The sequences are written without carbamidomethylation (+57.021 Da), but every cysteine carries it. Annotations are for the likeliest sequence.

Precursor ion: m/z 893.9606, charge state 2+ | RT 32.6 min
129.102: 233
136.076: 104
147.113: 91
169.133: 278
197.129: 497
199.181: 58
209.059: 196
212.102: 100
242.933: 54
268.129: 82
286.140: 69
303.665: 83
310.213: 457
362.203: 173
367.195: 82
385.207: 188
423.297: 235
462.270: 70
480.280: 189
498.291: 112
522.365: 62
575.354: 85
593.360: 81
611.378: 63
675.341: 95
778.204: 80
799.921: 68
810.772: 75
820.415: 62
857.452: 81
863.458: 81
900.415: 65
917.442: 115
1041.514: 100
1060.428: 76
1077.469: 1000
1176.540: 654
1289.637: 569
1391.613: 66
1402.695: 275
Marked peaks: y1 +K = 147.113, y3 +SQ = 362.203, y6 +GQQ = 675.341, y8 +QN = 917.442, y9 +C = 1077.469, y10 +V = 1176.540, y11 +L = 1289.637, y12 +L = 1402.695, y14 2+ +PV = 799.921, b3 +STP = 286.140, b4 +V = 385.207, b5 +L = 498.291, b6 +L = 611.378, y1-H2O = 129.102, y8-NH3 = 900.415, b3-H2O = 268.129, b4-H2O = 367.195, b5-H2O = 480.280, b6-H2O = 593.360, int. PV-CO = 169.133, int. PV = 197.129, int. PVL = 310.213, int. PVLL = 423.297, int. PVLLV = 522.365
Candidates, best first:
1. STPVLLVCQNGQQSQK | confident
Modifications: only the fixed ones
Molecular formula: C74H127N23O26S
Precursor mass error: +1.3 ppm
Matched intensity: 81%
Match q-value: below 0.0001

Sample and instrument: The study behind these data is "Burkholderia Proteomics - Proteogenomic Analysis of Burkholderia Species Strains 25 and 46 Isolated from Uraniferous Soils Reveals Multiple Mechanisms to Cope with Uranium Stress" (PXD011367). Organism(s): Burkholderia sp. H5.7(2011). The sample: strain: SRS-46; genome: SAMN08567954; material: cells; treatment: uranyl nitrate; dose: 1000 µM uranium; time: 1 day; medium: 4 M medium with 0.04% yeast extract. Protease: trypsin. Which instrument? Q Exactive.